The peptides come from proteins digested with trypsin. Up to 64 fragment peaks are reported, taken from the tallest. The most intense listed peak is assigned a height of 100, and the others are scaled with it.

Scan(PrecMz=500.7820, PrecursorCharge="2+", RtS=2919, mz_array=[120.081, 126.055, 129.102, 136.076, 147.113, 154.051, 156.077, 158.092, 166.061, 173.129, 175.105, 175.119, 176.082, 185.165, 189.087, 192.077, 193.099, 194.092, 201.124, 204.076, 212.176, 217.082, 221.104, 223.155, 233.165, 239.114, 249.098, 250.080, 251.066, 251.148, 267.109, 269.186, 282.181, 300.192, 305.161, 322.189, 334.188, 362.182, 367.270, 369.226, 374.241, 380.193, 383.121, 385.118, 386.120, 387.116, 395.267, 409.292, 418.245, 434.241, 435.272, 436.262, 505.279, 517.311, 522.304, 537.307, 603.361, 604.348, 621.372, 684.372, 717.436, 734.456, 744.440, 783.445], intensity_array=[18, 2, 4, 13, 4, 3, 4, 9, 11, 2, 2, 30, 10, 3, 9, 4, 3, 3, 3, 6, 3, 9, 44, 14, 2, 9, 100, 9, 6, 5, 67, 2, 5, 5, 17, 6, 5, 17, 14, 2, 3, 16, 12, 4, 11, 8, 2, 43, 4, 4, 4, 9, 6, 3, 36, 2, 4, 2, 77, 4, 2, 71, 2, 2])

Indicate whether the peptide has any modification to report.
No, there is none to report.

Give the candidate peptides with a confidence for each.
EHIVSLFR 0.99

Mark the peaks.
* 120.08 = Imm-F
* 158.09 = y1-NH3+
* 173.13 = internal SL-CO
* 175.12 = y1+
* 201.12 = internal SL
* 223.16 = internal HI-CO
* 239.11 = a2+
* 249.10 = b2-H2O+
* 251.15 = internal HI
* 267.11 = b2+
* 282.18 = internal IVS-H2O
* 300.19 = internal IVS
* 305.16 = y2-NH3+
* 322.19 = y2+
* 362.18 = b3-H2O+
* 380.19 = b3+
* 418.25 = y3-NH3+
* 435.27 = y3+
* 436.26 = y7++
* 505.28 = y4-NH3+
* 522.30 = y4+
* 603.36 = y5-H2O+
* 604.35 = y5-NH3+
* 621.37 = y5+
* 717.44 = y6-NH3+
* 734.46 = y6+

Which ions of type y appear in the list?
y1, y2, y3, y4, y5, y6 and y7.

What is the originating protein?
Polyphosphate kinase (ppk, A0A918UJK3, Echinicola pacifica), residues 223 to 230.

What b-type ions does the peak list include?
b2 and b3.

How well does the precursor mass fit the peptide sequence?
With a calculated m/z of 500.7824, the error comes to -0.7 ppm.